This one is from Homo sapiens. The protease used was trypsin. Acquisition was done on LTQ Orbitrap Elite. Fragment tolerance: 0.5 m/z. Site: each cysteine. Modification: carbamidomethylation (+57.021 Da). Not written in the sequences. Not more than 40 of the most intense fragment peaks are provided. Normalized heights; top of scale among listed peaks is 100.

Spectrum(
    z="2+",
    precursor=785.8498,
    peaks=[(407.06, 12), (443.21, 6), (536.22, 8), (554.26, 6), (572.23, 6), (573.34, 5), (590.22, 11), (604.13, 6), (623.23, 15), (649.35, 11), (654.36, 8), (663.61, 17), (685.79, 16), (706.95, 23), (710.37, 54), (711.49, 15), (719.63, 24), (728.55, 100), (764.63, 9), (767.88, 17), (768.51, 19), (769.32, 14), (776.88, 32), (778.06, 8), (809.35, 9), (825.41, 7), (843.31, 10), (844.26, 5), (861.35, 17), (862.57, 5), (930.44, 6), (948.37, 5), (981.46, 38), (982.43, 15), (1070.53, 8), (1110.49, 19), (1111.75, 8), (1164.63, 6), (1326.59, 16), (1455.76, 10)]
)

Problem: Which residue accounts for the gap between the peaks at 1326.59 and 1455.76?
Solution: Measured gap 129.17 versus residue mass 129.04: a match to glutamate (E).

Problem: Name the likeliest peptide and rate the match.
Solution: SASSGAEGDVSSER[Label:13C(6)]EP [0.99]

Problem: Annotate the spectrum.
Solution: b6-H2O at 443.21 | y4 at 536.22 | b7-H2O at 572.23 | b7 at 590.22 | y5 at 623.23 | y13-H2O++ at 654.36 | y13++ or b14++ at 663.61 | y14++ at 706.95 | y6 at 710.37 | y6 13C at 711.49 | b15++ at 728.55 | precursor-H2O++ at 776.88 | y7 at 809.35 | b10-H2O at 843.31 | b10-H2O 13C at 844.26 | b10 at 861.35 | b11-H2O at 930.44 | b11 at 948.37 | y9 at 981.46 | y9 13C at 982.43 | y10 at 1110.49 | b14 at 1326.59 | b15 at 1455.76

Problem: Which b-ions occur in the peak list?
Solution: b7, b10, b11, b14 and b15.

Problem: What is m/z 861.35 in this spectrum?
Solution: m/z 861.35, ion b10, the first 10 residues (SASSGAEGDV), charge 1+.

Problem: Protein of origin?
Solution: D-aminoacyl-tRNA deacylase 1 (DTD1, Q8TEA8), residues 194 to 209.

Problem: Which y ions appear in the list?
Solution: y4, y5, y6, y7, y9, y10 and y14.